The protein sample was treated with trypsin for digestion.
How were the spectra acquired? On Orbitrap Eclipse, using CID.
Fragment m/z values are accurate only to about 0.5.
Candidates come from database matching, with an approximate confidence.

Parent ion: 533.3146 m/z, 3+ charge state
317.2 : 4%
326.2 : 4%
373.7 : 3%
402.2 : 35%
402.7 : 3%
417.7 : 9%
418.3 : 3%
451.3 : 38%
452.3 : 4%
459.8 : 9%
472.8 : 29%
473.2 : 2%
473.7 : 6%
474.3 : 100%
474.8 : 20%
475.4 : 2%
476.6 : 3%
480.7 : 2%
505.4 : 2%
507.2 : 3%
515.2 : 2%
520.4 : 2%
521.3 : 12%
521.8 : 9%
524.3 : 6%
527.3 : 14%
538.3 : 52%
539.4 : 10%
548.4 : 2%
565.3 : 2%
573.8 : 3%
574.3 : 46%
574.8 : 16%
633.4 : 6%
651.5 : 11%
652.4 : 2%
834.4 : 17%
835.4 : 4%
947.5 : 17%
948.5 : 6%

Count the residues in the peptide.
Length: 9 residues.

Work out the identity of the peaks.
y1 = 451.3, y2 = 538.3, y3 = 651.5, y3^2 = 326.2, b5 = 834.4, b5^2 = 417.7, b6 = 947.5, b6^2 = 474.3, b8^2 = 574.3, y2-17 = 521.3, y3-18 = 633.4, y4-18^2 = 373.7, b7-18^2 = 521.8, a3 = 548.4, precursor-18^3 = 527.3, y1 isotope = 452.3, y2 isotope = 539.4, y3 isotope = 652.4, b5 isotope = 835.4, b6 isotope = 948.5

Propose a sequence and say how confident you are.
[TMTpro]-AAEEELLSK[TMTpro]
Probability: 0.99

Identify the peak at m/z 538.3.
m/z 538.3 is labelled y2, which refers to the last 2 residues (SK), charge 1+.